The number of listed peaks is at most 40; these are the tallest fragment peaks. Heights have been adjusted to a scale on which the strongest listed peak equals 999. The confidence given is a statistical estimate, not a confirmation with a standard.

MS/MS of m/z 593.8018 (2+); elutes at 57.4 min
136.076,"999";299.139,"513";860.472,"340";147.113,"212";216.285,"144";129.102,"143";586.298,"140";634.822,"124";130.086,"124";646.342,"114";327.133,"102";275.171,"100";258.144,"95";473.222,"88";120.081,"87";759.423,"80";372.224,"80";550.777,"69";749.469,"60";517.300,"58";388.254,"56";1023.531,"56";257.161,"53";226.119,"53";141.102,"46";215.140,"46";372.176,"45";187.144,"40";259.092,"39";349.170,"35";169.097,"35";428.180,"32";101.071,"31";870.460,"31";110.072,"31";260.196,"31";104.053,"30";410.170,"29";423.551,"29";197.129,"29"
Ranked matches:
1. YYTLEEIQK	confident
Modified residues: none
Elemental formula: C55H83N11O18
Calculated mass: 1185.5918 Da
Mass error: -2.3 ppm
Bonds covered: 8 of 8
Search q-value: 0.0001
Protein match: Cytochrome b5 (Cyb5a, P56395)
Position in protein: 11-19
Taxon: Mus musculus
Neutral mass: 1185.589 Da
Fragment assignments:
136.076	immonium Y
299.139	a2
860.472	y7
147.113	y1
129.102	y1-H2O
130.086	y1-NH3
646.342	y5
327.133	b2
275.171	y2
258.144	y2-NH3
473.222	int. TLEE
759.423	y6
517.300	y4
388.254	y3
1023.531	y8
257.161	y2-H2O
215.140	int. TL
372.176	int. LEE
187.144	int. TL-CO
259.092	int. EE
428.180	b3
101.071	immonium Q
410.170	b3-H2O
197.129	int. TL-H2O

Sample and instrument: Organism(s): Mus musculus. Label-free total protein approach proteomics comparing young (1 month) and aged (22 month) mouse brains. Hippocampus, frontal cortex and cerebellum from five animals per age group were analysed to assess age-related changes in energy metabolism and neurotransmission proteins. Enzyme: trypsin. Mass spectrometer Q Exactive HF, fragmentation HCD.